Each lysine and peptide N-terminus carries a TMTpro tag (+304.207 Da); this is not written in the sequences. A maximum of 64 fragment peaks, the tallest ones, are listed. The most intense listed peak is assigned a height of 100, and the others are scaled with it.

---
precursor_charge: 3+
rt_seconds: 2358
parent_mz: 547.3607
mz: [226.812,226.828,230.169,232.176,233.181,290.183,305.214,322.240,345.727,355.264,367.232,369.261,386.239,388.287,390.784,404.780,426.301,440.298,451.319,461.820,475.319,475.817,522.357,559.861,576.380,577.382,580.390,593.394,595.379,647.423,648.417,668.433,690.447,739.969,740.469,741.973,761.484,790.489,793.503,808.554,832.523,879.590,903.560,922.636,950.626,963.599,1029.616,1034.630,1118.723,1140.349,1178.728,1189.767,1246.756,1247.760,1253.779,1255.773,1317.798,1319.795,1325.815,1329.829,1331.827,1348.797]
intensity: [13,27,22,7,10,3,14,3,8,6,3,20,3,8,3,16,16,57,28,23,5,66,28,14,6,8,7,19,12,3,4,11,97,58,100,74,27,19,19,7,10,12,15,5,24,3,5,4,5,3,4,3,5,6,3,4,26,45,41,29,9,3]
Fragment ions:
  305.21 whole tag
  345.73 y4^2+
  369.26 b1^2+
  404.78 b2^2+
  440.30 b3^2+
  451.32 y1
  475.82 b4^2+
  522.36 y2
  559.86 b6^2+
  593.39 y3
  595.38 b7^2+
  690.45 y4
  761.48 y5
  808.55 b2
  832.52 y6
  879.59 b3
  903.56 y7
  922.64 a4
  950.63 b4
  1118.72 b6
Top hit: KAAAPAAK (near certain, 99%)
Modified residues: only the fixed ones | Theoretical neutral mass: 1639.0603 Da | Precursor mass error: +0.0 ppm | Intensity explained: 42% | Bonds covered: 7 of 7 | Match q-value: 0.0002 | Protein: Small ribosomal subunit protein uS19 (rpsS, Q6MJ18) | Residues: 87-94 | Taxon: Bdellovibrio bacteriovorus | Order not shown by the fragments: none

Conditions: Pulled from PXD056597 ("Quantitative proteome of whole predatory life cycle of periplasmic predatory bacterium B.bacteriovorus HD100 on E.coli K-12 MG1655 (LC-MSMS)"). Origin (species): Bdellovibrio bacteriovorus HD100. The sample: strain: HD100 and K-12 MG1655; material: cell pellet; genotype: wild type; medium: Ca/HEPES buffer. Digestion of the proteins employed trypsin. The instrument was Orbitrap Fusion Lumos.